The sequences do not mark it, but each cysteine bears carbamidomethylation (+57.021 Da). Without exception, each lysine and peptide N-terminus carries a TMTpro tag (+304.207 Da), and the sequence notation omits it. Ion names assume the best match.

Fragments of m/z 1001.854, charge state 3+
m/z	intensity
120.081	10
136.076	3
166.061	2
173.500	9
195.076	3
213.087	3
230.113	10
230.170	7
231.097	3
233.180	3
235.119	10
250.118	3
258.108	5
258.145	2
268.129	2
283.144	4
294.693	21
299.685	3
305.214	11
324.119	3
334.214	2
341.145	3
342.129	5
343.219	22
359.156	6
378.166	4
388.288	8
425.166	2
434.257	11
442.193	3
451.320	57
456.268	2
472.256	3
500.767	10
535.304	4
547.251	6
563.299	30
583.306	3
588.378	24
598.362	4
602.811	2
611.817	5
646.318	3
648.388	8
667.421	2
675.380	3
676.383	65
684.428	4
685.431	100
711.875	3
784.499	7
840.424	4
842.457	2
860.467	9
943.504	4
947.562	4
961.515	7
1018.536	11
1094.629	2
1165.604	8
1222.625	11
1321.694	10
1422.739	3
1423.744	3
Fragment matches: 451.320 y1 +K; 588.378 y2 +H; 294.693 y2^2; 685.431 y3 +P; 343.219 y3^2; 784.499 y4 +V; 947.562 y5 +Y; 1094.629 y6 +F; 434.257 b1 +E; 563.299 b2 +E; 676.383 b3 +L; 860.467 b5 +PS; 961.515 b6 +T; 1018.536 b7 +G; 1165.604 b8 +F; 1222.625 b9 +G; 1321.694 b10 +V; 1422.739 b11 +T; 667.421 y3-18; 842.457 b5-18; 943.504 b6-18; 535.304 a2; 648.388 a3; 213.087 int(ET-18); 230.113 int(TQ); 231.097 int(ET); 235.119 int(PH); 258.108 int(QE); 258.145 int(GVT); 341.145 int(TQE-18); 359.156 int(TQE); 378.166 int(TEF); 547.251 int(PSTGFG); 120.081 immonium F; 136.076 immonium Y; 305.214 tag ion; 1423.744 b11 isotope
Peptide matches:
1) EELPSTGFGVTQETEFYVPHK	99%
Modified residues: only the fixed ones | Theoretical neutral mass: 3002.5522 Da | Bond coverage: 16 of 20 | Precursor neutral mass: 3002.540 Da

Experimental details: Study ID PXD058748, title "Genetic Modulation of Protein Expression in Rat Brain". The sample derives from Rattus norvegicus. Sample details: material: whole brain. The protease here was trypsin. Fragmentation was carried out by HCD, with Orbitrap Fusion as the instrument.